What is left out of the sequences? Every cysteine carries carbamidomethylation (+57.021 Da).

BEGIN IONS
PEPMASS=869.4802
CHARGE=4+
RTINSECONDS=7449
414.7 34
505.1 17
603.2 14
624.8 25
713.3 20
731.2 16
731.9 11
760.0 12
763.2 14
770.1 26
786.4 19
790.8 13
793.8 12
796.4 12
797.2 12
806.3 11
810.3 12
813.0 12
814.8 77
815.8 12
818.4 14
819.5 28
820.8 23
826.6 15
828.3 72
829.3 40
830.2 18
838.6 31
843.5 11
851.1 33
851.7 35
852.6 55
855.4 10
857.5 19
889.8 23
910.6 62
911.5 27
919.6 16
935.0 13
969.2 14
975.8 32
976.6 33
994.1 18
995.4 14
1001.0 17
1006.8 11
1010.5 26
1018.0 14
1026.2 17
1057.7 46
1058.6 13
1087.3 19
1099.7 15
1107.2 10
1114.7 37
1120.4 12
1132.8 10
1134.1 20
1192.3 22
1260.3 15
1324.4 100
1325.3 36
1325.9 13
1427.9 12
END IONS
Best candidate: VPLFPVFDLSYFIVSIIYLKYEPGAVELSR
Match confidence: possible
Other contenders: VPLFPVFDLSYFIVSILYLKYEPGAVELSR (possible)
These differ only by I and L, which have the same mass.
Precursor neutral mass: 3473.892 Da
Labelled peaks under the best match: y8(2+) (414.7), y5 (603.2), y7 (731.2), y13(2+) (763.2), y14(2+) or b14(2+) (819.5), y8 (828.3), y8 13C (829.3), b16-H2O(2+) or y16-H2O(2+) (910.6), y16(2+) or b16(2+) (919.6), y17(2+) (969.2), b17(2+) (975.8), b9-H2O (1010.5), b18(2+) (1057.7), b22(2+) (1324.4), b25-H2O(2+) (1427.9)

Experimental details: Peptides were produced with trypsin as the protease. Fragmentation technique: CID. MS2 resolution: low (0.5 m/z tolerance).